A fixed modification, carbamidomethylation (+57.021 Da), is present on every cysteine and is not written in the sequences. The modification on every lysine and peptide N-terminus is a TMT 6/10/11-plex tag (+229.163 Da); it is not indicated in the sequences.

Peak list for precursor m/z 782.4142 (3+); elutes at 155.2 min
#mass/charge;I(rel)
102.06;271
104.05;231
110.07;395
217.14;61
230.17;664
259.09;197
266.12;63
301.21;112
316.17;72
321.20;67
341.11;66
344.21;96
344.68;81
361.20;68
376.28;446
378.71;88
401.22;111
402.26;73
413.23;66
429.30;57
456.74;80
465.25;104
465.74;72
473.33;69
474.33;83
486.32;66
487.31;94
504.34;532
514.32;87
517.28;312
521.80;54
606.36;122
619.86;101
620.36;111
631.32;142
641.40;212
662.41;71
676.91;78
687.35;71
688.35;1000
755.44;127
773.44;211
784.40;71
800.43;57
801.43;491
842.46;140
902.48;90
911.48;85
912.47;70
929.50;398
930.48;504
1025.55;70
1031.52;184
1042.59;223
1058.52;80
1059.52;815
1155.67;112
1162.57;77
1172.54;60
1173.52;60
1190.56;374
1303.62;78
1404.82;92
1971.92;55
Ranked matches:
1. ATDNGLEEMILSSNHQK - very high, 99%
Theoretical neutral mass: 2344.2099 Da
Error: +4.7 ppm
Cleavages seen: 16 of 16
Organism: Mus musculus
Observed mass: 2344.221 Da
Order not fixed by the main ion series: none
Marked peaks: 102.06 -> immonium E | 104.05 -> immonium M | 110.07 -> immonium H | 230.17 -> tag ion | 259.09 -> int EE | 266.12 -> int HQ | 301.21 -> b1 | 321.20 -> y3 2+ | 376.28 -> y1 | 402.26 -> b2 | 413.23 -> y5-NH3 2+ | 456.74 -> y6-NH3 2+ | 465.25 -> y6 2+ | 487.31 -> y2-NH3 | 504.34 -> y2 | 517.28 -> b3 | 521.80 -> y7 2+ | 631.32 -> b4 | 641.40 -> y3 | 688.35 -> b5 | 755.44 -> y4 | 773.44 -> a6 | 784.40 -> b6-NH3 | 801.43 -> b6 | 842.46 -> y5 | 902.48 -> a7 | 911.48 -> y6-H2O | 912.47 -> b7-H2O | 929.50 -> y6 | 930.48 -> b7 | 1025.55 -> y7-NH3 | 1031.52 -> a8 | 1042.59 -> y7 | 1059.52 -> b8 | 1155.67 -> y8 | 1162.57 -> a9 | 1172.54 -> b9-H2O | 1173.52 -> b9-NH3 | 1190.56 -> b9

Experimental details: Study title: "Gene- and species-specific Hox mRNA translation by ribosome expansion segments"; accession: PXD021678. The biological source of the sample is Mus musculus. Sample conditions: strain: C3H/10T1/2; material: cell lysate; extract: 4xS1m aptamer RNA pulldown, RNase A eluate. The proteins underwent trypsin digestion. Run on LTQ Orbitrap Elite, fragmented with HCD.